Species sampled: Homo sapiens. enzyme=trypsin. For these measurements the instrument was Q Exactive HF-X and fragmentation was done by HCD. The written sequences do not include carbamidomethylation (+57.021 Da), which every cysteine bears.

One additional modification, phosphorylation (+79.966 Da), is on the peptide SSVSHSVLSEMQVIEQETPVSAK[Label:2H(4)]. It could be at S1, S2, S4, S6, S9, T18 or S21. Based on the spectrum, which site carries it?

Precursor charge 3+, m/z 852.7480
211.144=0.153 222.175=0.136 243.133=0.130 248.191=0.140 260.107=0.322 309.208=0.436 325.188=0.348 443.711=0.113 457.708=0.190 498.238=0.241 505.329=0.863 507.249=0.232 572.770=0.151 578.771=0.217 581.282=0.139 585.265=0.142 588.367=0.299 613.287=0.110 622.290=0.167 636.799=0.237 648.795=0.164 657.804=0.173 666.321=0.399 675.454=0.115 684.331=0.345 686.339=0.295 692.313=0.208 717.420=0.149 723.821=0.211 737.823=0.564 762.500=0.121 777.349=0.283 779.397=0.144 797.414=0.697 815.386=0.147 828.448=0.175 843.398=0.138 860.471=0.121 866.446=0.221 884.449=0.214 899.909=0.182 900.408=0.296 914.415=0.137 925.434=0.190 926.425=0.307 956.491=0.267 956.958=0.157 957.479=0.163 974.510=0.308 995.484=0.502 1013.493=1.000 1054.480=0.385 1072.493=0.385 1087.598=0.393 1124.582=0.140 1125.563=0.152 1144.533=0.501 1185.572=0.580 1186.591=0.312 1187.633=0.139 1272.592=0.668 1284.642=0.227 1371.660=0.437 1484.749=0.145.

Placement on T18 fits y(3) at 309.208 and y(5) at 505.329; placement on S21 does not. T18 fits b(10) at 1013.493, y(10) at 1185.572 and b(12) at 1272.592; the alternative, S9, fails to. The site that agrees with b(8) at 797.414, b(10) at 1013.493 and b(12) at 1272.592 is T18 and not S6. The modified residue is T18: SSVSHSVLSEMQVIEQET[Phospho]PVSAK[Label:2H(4)].

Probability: 99%
Fragment annotation: 222.18 = y(2) | 309.21 = y(3) | 505.33 = y(5) | 686.34 = y(6) | 815.39 = y(7) | 1072.49 = y(9) | 1185.57 = y(10) | 1284.64 = y(11) | 585.27 = b(6) | 684.33 = b(7) | 797.41 = b(8) | 884.45 = b(9) | 1013.49 = b(10) | 507.25 = b(10)^2 | 1144.53 = b(11) | 572.77 = b(11)^2 | 1272.59 = b(12) | 636.80 = b(12)^2 | 1371.66 = b(13) | 1484.75 = b(14) | 588.37 = y(6)-98 | 925.43 = y(8)-18 | 926.43 = y(8)-17 | 974.51 = y(9)-98 | 1054.48 = y(9)-18 | 1087.60 = y(10)-98 | 666.32 = b(7)-18 | 866.45 = b(9)-18 | 995.48 = b(10)-18 | 243.13 = int IE | 260.11 = int MQ